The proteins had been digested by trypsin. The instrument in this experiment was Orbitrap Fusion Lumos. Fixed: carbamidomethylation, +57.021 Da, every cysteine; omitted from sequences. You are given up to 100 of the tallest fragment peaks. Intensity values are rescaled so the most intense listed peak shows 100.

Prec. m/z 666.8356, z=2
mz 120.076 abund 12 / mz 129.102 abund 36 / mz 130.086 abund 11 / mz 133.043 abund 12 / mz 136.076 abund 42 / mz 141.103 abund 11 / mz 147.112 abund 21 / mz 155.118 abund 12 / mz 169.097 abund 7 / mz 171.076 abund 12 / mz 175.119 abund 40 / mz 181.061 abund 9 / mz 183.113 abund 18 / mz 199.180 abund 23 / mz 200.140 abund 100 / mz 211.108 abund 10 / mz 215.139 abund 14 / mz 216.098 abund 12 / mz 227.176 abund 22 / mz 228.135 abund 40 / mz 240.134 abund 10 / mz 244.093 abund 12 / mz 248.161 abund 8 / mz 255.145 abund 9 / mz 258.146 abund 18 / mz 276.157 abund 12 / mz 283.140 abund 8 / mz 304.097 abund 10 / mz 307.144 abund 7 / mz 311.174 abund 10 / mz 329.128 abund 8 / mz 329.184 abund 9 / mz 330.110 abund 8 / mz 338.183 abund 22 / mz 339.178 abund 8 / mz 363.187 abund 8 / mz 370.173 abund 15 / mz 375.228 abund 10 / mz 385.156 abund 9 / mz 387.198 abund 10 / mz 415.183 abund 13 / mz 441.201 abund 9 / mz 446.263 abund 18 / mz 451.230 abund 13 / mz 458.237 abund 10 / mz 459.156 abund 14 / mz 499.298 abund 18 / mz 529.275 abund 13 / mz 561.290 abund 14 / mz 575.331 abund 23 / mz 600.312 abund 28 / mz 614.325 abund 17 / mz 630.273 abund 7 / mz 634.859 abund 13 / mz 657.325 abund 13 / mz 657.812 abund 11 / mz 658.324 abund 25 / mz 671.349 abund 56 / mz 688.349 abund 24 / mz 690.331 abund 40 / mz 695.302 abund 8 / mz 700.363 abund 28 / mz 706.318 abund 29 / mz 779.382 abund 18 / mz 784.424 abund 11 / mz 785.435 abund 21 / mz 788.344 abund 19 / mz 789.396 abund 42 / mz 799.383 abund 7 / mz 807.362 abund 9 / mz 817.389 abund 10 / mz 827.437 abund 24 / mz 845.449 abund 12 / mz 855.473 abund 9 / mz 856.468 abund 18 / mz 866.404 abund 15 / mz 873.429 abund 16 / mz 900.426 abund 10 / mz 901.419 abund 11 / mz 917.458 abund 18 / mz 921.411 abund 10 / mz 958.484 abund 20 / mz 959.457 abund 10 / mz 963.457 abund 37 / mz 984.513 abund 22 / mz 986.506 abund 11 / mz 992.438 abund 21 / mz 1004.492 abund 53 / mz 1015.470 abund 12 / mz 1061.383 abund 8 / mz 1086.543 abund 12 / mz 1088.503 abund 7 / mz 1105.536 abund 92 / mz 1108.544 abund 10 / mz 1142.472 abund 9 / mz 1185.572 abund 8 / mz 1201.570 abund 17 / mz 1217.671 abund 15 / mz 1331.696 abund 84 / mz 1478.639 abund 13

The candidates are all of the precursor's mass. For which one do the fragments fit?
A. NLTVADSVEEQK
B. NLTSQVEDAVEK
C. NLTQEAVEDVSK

B (NLTSQVEDAVEK).

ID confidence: 99%
Fragment ions: y1-H2O at 129.102; y1-NH3 at 130.086; y1 at 147.112; a2 at 200.140; b2-NH3 at 211.108; b2 at 228.135; y2-H2O at 258.146; y2 at 276.157; b3-H2O at 311.174; b3 at 329.184; y3 at 375.228; int. VEDA at 415.183; y4 at 446.263; y5 at 561.290; parent-NH3^2+ at 658.324; y6 at 690.331; y7 at 789.396; y8-NH3 at 900.426; y8 at 917.458; y9 at 1004.492; y10-NH3 at 1088.503; y10 at 1105.536